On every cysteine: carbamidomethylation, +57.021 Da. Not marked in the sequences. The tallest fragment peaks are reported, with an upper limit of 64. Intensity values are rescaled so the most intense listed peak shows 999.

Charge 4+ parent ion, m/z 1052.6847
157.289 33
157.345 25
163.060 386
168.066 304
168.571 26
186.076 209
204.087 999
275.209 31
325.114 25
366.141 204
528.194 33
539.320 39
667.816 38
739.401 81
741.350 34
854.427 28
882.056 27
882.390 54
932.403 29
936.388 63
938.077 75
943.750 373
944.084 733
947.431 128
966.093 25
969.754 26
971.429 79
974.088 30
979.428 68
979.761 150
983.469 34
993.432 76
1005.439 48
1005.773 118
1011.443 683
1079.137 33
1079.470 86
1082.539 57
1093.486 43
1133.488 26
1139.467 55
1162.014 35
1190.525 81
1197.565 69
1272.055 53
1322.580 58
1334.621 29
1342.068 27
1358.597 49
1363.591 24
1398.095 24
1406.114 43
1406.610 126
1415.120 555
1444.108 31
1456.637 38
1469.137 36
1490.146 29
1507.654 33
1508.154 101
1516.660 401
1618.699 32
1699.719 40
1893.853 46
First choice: N[Glycan:HexNAc2Hex6]ATYGHYEPGEEFHDVEDAETYKK
Conf.: probable
Competing matches: none found
Share of listed intensity explained: 75%; Backbone bonds with an ion: 16 of 23; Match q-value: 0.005; Neutral mass: 4206.710 Da
Fragment matches: 168.07 oxonium HexNAc-2H2O | 186.08 oxonium HexNAc-H2O | 204.09 oxonium HexNAc | 275.21 y2 | 366.14 oxonium HexHexNAc | 528.19 oxonium Hex2HexNAc | 539.32 y4 | 667.82 y11^2 | 739.40 y6 | 741.35 y12^2 | 854.43 y7 | 882.06 y22^3 | 882.39 y22^3+i | 936.39 b8 | 943.75 Y0^3 | 944.08 Y0^3+i | 947.43 y16^2 | 983.47 y8 | 1011.44 Y1^3 | 1079.14 Y2^3 | 1079.47 Y2^3+i | 1082.54 y9 | 1093.49 y18^2 | 1162.01 y19^2 | 1190.53 y20^2 | 1197.57 y10 | 1272.06 y21^2 | 1322.58 y22^2 | 1334.62 y11 | 1342.07 b23^2 | 1415.12 Y0^2 | 1516.66 Y1^2 | 1893.85 y16

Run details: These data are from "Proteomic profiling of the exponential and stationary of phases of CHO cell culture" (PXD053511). Sampled organism(s): Cricetulus griseus. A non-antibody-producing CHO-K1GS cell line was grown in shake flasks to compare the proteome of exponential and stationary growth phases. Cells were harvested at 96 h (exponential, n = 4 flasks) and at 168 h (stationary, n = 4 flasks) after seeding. Experimental condition: strain: CHO-K1GS (non-antibody producing); material: cell pellet; medium: CD FortiCHO with 4 mM L-glutamine; treatment: cycloheximide before harvest; dose: 100 µg/ml for 5 min; time: 96 h (exponential phase). Proteins were digested with trypsin. For these measurements the instrument was Orbitrap Eclipse and fragmentation was done by HCD.